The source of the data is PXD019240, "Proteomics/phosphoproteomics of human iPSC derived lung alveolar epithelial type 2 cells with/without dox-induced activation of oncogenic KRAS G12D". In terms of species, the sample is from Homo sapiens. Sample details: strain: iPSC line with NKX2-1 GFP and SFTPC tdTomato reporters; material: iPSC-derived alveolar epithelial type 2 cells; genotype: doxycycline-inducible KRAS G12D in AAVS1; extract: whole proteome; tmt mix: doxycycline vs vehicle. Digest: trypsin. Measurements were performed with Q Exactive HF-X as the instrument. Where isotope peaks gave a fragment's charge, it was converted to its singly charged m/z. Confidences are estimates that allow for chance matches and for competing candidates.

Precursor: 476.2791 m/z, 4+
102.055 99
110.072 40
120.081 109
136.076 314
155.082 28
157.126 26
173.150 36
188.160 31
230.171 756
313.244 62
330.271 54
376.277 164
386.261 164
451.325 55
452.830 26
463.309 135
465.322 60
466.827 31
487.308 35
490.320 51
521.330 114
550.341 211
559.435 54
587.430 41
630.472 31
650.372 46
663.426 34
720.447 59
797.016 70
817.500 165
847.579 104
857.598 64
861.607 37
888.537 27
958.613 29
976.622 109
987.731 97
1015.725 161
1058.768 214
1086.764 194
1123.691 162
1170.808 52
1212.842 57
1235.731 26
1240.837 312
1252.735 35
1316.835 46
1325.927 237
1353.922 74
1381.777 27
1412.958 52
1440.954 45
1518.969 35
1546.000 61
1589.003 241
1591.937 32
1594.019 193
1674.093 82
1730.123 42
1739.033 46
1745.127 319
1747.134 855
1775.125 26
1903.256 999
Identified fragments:
- y1 +K(tmt), 376.28
- y2 +N, 490.32
- y3 +K(tmt), 847.58
- y4 +E, 976.62
- y5 +F, 1123.69
- y6 +E, 1252.74
- y7 +E, 1381.78
- y8 +K(tmt), 1739.03
- b2 +YK(tmt), 521.33
- b3 +E, 650.37
- y4-H2O, 958.61
- imm. E, 102.06
- imm. F, 120.08
- imm. Y, 136.08
- cleaved tag, 230.17
Ranking:
* YK(tmt)EEFEK(tmt)NK(tmt) - 99%
PTMs: a TMT 6/10/11-plex tag on K2, a TMT 6/10/11-plex tag on K7 and a TMT 6/10/11-plex tag on K9 | Explained intensity: 26% | Cleavages seen: 8 of 8 | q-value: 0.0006 | Source protein: LIM and SH3 domain protein 1 (LASP1, Q14847) | Observed mass: 1901.087 Da | Order not fixed by the main ion series: none